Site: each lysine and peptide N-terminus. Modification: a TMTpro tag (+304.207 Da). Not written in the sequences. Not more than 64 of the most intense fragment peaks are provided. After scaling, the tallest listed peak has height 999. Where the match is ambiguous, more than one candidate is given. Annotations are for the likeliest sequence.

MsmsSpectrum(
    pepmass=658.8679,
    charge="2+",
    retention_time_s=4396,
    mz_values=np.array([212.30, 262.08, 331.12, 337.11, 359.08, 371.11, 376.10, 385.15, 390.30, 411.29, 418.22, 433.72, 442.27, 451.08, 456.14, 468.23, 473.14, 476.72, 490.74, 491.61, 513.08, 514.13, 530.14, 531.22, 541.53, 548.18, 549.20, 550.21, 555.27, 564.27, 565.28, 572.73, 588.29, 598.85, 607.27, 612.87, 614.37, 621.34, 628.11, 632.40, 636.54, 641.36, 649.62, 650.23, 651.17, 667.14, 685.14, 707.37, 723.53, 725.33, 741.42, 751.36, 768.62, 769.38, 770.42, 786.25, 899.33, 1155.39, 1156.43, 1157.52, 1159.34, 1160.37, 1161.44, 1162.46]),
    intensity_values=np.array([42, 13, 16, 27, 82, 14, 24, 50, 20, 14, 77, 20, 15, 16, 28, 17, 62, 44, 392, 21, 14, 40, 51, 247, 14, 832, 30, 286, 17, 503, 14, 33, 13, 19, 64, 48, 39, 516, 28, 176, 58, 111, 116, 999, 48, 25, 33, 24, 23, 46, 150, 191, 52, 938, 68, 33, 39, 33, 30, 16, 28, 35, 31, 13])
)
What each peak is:
y3	337.11
a1	390.30
b1	418.22
b6²⁺	490.74
y5-H2O	530.14
b2	531.22
y5	548.18
y5 isotope	549.20
b7²⁺	564.27
b3-H2O	614.37
b8²⁺	621.34
b3	632.40
prec-H2O²⁺	650.23
y6	685.14
a4	741.42
b4-H2O	751.36
b4	769.38
b4 isotope	770.42
y7	786.25
y8	899.33
What it could be:
- IITHPNFNG	0.99
Modifications: only the fixed ones; Theoretical neutral mass: 1315.7209 Da; Matched intensity: 75%; Bonds covered: 7 of 8; Species: Sus scrofa; Peptide ends: one end was not made by the enzyme

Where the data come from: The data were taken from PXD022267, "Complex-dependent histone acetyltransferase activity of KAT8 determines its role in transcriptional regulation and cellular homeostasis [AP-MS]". Sample: Homo sapiens. Sample conditions: strain: THP-1; material: cells, anti-FLAG immunoprecipitate; treatment: anti-FLAG pull-down; mixed bait: parental, FLAG-KANSL2, FLAG-KANSL3, FLAG-KAT8. Digestion enzyme: trypsin. Acquired on Orbitrap Fusion Lumos with CID. Low-resolution MS/MS; allow 0.5 m/z on fragment masses.